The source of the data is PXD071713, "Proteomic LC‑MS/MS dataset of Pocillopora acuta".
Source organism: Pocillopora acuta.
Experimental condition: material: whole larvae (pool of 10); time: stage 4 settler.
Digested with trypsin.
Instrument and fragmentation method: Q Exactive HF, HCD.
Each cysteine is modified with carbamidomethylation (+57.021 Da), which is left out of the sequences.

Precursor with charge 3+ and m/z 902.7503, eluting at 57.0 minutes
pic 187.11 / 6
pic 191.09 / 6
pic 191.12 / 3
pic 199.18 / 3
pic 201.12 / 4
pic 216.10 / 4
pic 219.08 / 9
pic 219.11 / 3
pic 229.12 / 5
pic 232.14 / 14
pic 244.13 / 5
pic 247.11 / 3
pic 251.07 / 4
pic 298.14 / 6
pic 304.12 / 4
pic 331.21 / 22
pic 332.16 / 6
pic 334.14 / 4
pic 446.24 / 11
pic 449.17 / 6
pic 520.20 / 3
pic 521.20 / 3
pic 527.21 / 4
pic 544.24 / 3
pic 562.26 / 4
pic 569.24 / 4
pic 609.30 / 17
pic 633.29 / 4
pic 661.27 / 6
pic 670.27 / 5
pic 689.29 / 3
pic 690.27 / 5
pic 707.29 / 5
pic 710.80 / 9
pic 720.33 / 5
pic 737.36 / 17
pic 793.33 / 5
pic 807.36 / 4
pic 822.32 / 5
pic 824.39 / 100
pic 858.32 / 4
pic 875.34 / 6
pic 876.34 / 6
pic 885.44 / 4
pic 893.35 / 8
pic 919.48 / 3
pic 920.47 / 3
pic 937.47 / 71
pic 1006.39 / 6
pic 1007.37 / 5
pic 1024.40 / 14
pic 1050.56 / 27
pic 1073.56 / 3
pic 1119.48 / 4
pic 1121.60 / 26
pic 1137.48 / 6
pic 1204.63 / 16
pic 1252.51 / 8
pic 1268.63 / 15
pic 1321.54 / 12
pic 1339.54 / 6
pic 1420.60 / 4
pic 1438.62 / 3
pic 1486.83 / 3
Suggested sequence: SVGADNYDAMLDSVM[+15.9949]ALISQYDVGR
How sure: 0.99
PTMs: oxidation on M15 | Calculated monoisotopic mass: 2705.2313 Da | Precursor mass error: -0.8 ppm | Backbone bonds with an ion: 18 of 24 | Source protein: VWFA domain-containing protein (PMEA_00009234, A0AAU9WQ06) | Position in protein: 32-56 | Neutral mass: 2705.229 Da | Residues whose order the peaks leave open: S1-V2, A4-N6, Y7-D8, A9-M10, G24-R25
Marked peaks:
pic 187.11 / 6 "b2"
pic 191.09 / 6 "int M[+15.9949]A-28"
pic 191.12 / 3 "?"
pic 199.18 / 3 "?"
pic 201.12 / 4 "int IS"
pic 216.10 / 4 "int SQ"
pic 219.08 / 9 "int M[+15.9949]A"
pic 219.11 / 3 "?"
pic 229.12 / 5 "int LD"
pic 232.14 / 14 "y2"
pic 244.13 / 5 "b3"
pic 247.11 / 3 "int VM[+15.9949]"
pic 251.07 / 4 "?"
pic 298.14 / 6 "?"
pic 304.12 / 4 "?"
pic 331.21 / 22 "y3"
pic 332.16 / 6 "int M[+15.9949]AL"
pic 334.14 / 4 "int SVM[+15.9949]"
pic 446.24 / 11 "y4"
pic 449.17 / 6 "int DSVM[+15.9949]"
pic 520.20 / 3 "?"
pic 521.20 / 3 "?"
pic 527.21 / 4 "b6-17"
pic 544.24 / 3 "b6"
pic 562.26 / 4 "?"
pic 569.24 / 4 "?"
pic 609.30 / 17 "y5"
pic 633.29 / 4 "?"
pic 661.27 / 6 "?"
pic 670.27 / 5 "?"
pic 689.29 / 3 "b7-18"
pic 690.27 / 5 "b7-17"
pic 707.29 / 5 "?"
pic 710.80 / 9 "?"
pic 720.33 / 5 "y6-17"
pic 737.36 / 17 "y6"
pic 793.33 / 5 "?"
pic 807.36 / 4 "y7-17"
pic 822.32 / 5 "b8"
pic 824.39 / 100 "y7"
pic 858.32 / 4 "?"
pic 875.34 / 6 "?"
pic 876.34 / 6 "b9-17"
pic 885.44 / 4 "?"
pic 893.35 / 8 "?"
pic 919.48 / 3 "?"
pic 920.47 / 3 "?"
pic 937.47 / 71 "y8"
pic 1006.39 / 6 "b10-18"
pic 1007.37 / 5 "b10-17"
pic 1024.40 / 14 "b10"
pic 1050.56 / 27 "y9"
pic 1073.56 / 3 "?"
pic 1119.48 / 4 "b11-18"
pic 1121.60 / 26 "y10"
pic 1137.48 / 6 "b11"
pic 1204.63 / 16 "y11-64"
pic 1252.51 / 8 "b12"
pic 1268.63 / 15 "y11"
pic 1321.54 / 12 "b13-18"
pic 1339.54 / 6 "b13"
pic 1420.60 / 4 "b14-18"
pic 1438.62 / 3 "b14"
pic 1486.83 / 3 "?"